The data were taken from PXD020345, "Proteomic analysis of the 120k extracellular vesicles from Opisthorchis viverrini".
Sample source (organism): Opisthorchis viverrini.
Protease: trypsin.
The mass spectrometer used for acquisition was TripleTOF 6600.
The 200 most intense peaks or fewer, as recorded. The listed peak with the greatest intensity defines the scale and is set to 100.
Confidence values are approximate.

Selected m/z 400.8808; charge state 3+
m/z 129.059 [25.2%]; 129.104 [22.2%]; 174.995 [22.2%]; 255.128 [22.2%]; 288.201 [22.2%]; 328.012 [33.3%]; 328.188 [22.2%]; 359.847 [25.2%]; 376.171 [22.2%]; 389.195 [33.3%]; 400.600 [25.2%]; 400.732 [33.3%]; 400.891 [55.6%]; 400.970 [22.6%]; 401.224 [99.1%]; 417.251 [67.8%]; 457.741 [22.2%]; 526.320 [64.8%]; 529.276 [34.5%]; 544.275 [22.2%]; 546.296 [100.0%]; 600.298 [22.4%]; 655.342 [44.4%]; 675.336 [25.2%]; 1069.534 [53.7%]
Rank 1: IRQQEEELR, very high
Modifications: none; Molecular formula: C49H85N17O18; Theoretical neutral mass: 1199.6258 Da; Precursor error: -4.4 ppm; Backbone bonds with an ion: 5 of 8; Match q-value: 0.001
Peak assignments: y2 = 288.201, b5 2+ = 328.188, y3 = 417.251, b4 = 526.320, y4-NH3 = 529.276, y8 2+ = 544.275, y4 = 546.296, b5 = 655.342, y5 = 675.336, y8-H2O = 1069.534